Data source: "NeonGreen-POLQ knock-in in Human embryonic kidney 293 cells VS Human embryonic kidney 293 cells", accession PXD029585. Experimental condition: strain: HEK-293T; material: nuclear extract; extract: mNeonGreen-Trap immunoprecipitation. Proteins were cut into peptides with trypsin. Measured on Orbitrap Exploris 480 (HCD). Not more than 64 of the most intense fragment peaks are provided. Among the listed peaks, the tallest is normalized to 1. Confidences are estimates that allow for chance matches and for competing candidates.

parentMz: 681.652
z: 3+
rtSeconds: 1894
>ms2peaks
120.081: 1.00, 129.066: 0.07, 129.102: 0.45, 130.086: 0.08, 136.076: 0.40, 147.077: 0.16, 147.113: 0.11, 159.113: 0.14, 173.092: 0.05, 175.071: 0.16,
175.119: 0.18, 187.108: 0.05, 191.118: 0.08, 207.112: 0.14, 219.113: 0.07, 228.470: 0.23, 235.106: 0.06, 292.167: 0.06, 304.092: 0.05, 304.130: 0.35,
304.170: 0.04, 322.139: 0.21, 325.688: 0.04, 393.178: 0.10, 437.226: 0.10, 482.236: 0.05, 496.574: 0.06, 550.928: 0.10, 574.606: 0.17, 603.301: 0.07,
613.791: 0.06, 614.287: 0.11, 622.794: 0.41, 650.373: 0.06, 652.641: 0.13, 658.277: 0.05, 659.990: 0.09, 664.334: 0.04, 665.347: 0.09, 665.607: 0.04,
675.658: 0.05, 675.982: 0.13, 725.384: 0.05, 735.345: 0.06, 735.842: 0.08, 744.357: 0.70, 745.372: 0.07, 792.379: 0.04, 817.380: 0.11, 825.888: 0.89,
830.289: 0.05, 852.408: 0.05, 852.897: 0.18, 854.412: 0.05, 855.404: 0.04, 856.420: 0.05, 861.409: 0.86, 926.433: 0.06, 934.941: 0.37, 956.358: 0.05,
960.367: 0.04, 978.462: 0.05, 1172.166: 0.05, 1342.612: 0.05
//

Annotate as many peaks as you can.
Imm-F at 120.081 | Imm-Y at 136.076 | a2 at 147.077 | b2 at 175.071 | y1 at 175.119 | int. FA-CO at 191.118 | int. SF-CO at 207.112 | int. FA at 219.113 | int. SF at 235.106 | int. YK at 292.167 | b3-H2O at 304.130 | b3 at 322.139 | b4 at 393.178 | y6++ at 437.226 | y13+++ at 574.606 | y4 at 603.301 | y9-H2O++ at 613.791 | y9-NH3++ at 614.287 | y9++ at 622.794 | y15+++ at 652.641 | prec-NH3+++ at 675.982 | y11-H2O++ at 735.345 | y11-NH3++ at 735.842 | y11++ at 744.357 | y12-NH3++ at 817.380 | y12++ at 825.888 | y13-H2O++ at 852.408 | y13-NH3++ at 852.897 | y6-NH3 at 856.420 | y13++ at 861.409 | y14-NH3++ at 926.433 | y14++ at 934.941 | y15++ at 978.462

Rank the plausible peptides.
SSFAYKDQNENRWQNR, 99%